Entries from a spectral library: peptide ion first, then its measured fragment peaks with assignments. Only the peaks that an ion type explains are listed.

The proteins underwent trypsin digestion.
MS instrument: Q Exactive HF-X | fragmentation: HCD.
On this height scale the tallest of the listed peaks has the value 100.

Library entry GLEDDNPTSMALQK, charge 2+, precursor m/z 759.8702
102.057=11% <imm(E)> | 129.104=19% <y(1)-H2O> | 130.088=11% <y(1)-NH3> | 143.120=58% <a(2)>
147.115=32% <y(1)> | 171.115=48% <b(2)> | 258.149=11% <y(2)-NH3> | 275.174=14% <y(2)>
300.158=10% <b(3)> | 342.097=8% <internal EDD-H2O> | 360.108=8% <internal EDD> | 388.261=14% <y(3)>
415.187=8% <b(4)> | 438.244=9% <y(8)²⁺> | 459.298=24% <y(4)> | 530.216=11% <b(5)>
590.343=14% <y(5)> | 677.373=17% <y(6)> | 750.859=7% <precursor-H2O²⁺> | 778.422=12% <y(7)>
875.478=100% <y(8)> | 972.485=7% <y(9)-NH3> | 989.525=16% <y(9)> | 1104.556=13% <y(10)>
1219.579=19% <y(11)> | 1244.554=8% <b(12)>
ID confidence: 99%

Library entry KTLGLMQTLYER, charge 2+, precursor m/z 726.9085
101.109=14% <a(1)> | 136.078=30% <imm(Y)> | 175.121=38% <y(1)> | 212.143=13% <b(2)-H2O>
230.154=19% <b(2)> | 254.153=29% <internal TLG-H2O> | 272.164=23% <internal TLG> | 467.234=12% <y(3)>
513.347=14% <b(5)> | 555.785=22% <y(9)²⁺> | 612.332=15% <y(10)²⁺> | 681.364=22% <y(5)>
717.897=44% <precursor-H2O²⁺> | 718.397=45% <precursor-NH3²⁺> | 809.428=34% <y(6)> | 940.470=62% <y(7)>
1053.555=23% <y(8)> | 1110.573=100% <y(9)> | 1223.658=70% <y(10)> | 1324.709=61% <y(11)>
ID confidence: 99%

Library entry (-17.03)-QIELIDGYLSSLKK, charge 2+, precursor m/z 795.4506
102.057=9% <imm(E)> | 129.104=16% <y(1)-H2O> | 130.088=8% <y(1)-NH3> | 147.115=12% <y(1)>
197.131=15% <a(2)> | 199.183=16% <internal LI-CO> | 201.126=17% <internal LS> | 215.143=8% <internal IE-CO>
225.126=20% <b(2)> | 227.178=11% <internal LI> | 229.122=9% <internal ID> | 243.136=16% <internal IE>
275.211=14% <y(2)> | 342.207=7% <internal LID> | 354.170=85% <b(3)> | 439.260=30% <a(4)>
467.255=74% <b(4)> | 475.329=9% <y(4)> | 580.345=19% <b(5)> | 618.870=15% <y(11)²⁺>
675.445=18% <y(6)> | 683.388=9% <y(12)²⁺> | 895.536=36% <y(8)> | 992.549=9% <y(9)-H2O>
1010.564=100% <y(9)> | 1123.648=47% <y(10)>
ID confidence: 99%